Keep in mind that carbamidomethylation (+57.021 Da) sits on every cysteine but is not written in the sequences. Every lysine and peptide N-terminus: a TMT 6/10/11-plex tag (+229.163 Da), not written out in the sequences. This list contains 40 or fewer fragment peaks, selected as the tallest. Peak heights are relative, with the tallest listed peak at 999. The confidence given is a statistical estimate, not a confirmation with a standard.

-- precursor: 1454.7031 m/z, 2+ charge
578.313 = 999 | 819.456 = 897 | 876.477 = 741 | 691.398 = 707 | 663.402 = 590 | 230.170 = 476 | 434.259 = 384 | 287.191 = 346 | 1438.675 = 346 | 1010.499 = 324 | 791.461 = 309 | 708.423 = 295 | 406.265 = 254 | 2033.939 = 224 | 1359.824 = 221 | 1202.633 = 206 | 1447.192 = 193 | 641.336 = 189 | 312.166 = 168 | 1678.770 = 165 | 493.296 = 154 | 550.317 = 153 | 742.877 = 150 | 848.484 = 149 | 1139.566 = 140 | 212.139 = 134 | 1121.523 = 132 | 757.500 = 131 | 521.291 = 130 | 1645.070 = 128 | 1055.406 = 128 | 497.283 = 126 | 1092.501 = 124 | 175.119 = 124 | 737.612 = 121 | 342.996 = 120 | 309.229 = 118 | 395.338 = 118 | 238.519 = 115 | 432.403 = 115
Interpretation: GFSGLQGPP(+15.99)GSP(+15.99)GSPGEQGPSGASGPAGPR (prob. 15%); alternatively GFSGLQGPP(+15.99)GSPGSP(+15.99)GEQGPSGASGPAGPR (prob. 15%)
Observed mass: 2907.392 Da
Ions assigned, taking the likeliest candidate:
mz,ion
578.313,b4
819.456,b6
876.477,b7
691.398,b5
663.402,a5
230.170,intact tag
434.259,b2
287.191,b1
1010.499,y12
791.461,a6
406.265,a2
641.336,y7
312.166,y3-NH3
1678.770,y19
493.296,a3
550.317,a4
848.484,a7
1121.523,y13-NH3
521.291,b3
497.283,y5
175.119,y1

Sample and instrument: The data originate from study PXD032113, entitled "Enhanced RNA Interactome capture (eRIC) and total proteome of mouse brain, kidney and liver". The material is from Mus musculus. Ex vivo enhanced RNA interactome capture (eRIC) was used to define the RNA-bound proteomes of mouse brain, kidney and liver, comparing UV-crosslinked organ cryosections with non-crosslinked controls and with the total proteome input. Organ cryosections UV-crosslinked (254 nm) or not, lysed, poly(A) RNPs captured on LNA2.T beads and RNase-eluted; SP3 digestion, TMT10plex labelling, high-pH fractionation; nano-LC C18 on Orbitrap Fusion Lumos, positive DDA. Experimental condition: strain: C57BL/6J; genotype: wild type. The digestion used trypsin. Instrument: Orbitrap Fusion Lumos.